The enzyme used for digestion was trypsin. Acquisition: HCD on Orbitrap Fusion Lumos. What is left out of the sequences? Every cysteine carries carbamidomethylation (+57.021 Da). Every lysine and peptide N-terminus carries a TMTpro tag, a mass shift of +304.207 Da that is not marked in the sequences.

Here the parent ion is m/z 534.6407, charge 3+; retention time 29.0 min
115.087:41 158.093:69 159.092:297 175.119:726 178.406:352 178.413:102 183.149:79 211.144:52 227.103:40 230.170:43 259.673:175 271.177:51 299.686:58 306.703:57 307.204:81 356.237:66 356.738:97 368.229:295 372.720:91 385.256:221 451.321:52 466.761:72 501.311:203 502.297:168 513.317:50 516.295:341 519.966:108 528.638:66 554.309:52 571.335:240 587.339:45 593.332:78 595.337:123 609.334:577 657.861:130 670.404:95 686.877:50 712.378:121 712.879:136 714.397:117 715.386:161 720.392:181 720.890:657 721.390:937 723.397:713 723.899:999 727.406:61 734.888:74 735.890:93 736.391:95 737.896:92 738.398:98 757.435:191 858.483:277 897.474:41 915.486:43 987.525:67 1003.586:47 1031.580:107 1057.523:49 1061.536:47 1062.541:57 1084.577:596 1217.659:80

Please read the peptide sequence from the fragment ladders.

From precursor m/z 534.6407 and charge 3+, the neutral mass comes to 1600.900 Da.

The y ladder begins at 19.018 (water plus a proton) and is read from the C-terminus:
y1 175.119: +156.101 = R
y3 385.256: +210.137 = perhaps L/I + P (order unknown)
y4 571.335: +186.079 = W
y5 670.404: +99.069 = V
y6 757.435: +87.031 = S
y7 858.483: +101.048 = T
y8 987.525: +129.042 = E
y9 1084.577: +97.052 = P
Remaining mass between the last y ion and MH+: 517.33 = perhaps G + R, or N + V, after taking off the terminal +304.21 (order unknown)

The b-ion series, read from the N-terminus, with a start of 1.007 (one proton):
b ion 1031.580: +1030.573 = a gap (residues unknown)
b ion 1217.659: +186.079 = W
Gap between the last b ion and the whole peptide (MH+, less water): 366.24 = a gap (residues unknown)

These steps get as far as [517.33]PETSVW[210.137]R, leaving the gaps open.

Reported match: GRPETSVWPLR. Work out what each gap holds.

517.33 = [TMTpro]-GR (calculated 517.330)
210.137 = PL (calculated 210.137)
The whole peptide comes to 1600.901 Da, against 1600.900 measured.

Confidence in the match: secure
Ions assigned:
158.09: y1-NH3
159.09: W immonium
175.12: y1
183.15: internal PL-CO
211.14: internal PL
227.10: internal PE
259.67: b2(2+)
271.18: y2-NH3
299.69: b3-NH3(2+)
368.23: y3-NH3
372.72: b4(2+)
385.26: y3
466.76: b6(2+)
501.31: b2-NH3
516.30: b7(2+)
528.64: precursor-H2O(3+)
554.31: y4-NH3
571.34: y4
609.33: b8(2+)
657.86: b9(2+)
670.40: y5
714.40: b10(2+)
727.41: b4-NH3
757.44: y6
858.48: y7
915.49: b6-NH3
987.53: y8
1003.59: a7
1031.58: b7
1084.58: y9
1217.66: b8